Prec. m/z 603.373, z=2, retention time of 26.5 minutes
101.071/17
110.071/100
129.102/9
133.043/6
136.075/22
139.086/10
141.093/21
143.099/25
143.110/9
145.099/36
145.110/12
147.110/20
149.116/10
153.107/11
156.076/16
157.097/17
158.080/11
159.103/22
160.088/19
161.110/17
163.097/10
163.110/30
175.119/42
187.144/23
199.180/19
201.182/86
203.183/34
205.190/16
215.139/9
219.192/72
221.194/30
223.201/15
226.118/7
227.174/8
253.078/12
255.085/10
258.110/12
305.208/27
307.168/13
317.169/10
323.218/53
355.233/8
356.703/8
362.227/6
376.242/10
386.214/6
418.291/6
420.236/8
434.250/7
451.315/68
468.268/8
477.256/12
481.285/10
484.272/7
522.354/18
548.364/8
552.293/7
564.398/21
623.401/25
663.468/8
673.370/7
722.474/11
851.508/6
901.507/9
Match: LIQEVTAK(+304.21)
Estimated confidence: 0.85
Competing matches: another sequence or form 0.15
Molecular formula: C47[13C]7H96N13[15N]O16
Calculated monoisotopic mass: 1204.7334 Da
Matched intensity: 16%
Cleavages seen: 6 of 7
Neutral mass: 1204.731 Da
Fragment ions:
451.315: y1
623.401: y3
199.180: a2
522.354: y2
101.071: Imm-Q
722.474: y4
481.285: y6-H2O++
227.174: b2
355.233: b3
484.272: b4
851.508: y5

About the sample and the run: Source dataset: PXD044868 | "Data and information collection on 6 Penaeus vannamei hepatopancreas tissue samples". The material is from Penaeus vannamei. Recorded for this sample: material: hepatopancreas; treatment: white spot syndrome virus infection; time: 12 h post infection. Proteolysis was carried out with trypsin. MS/MS acquired on Q Exactive HF.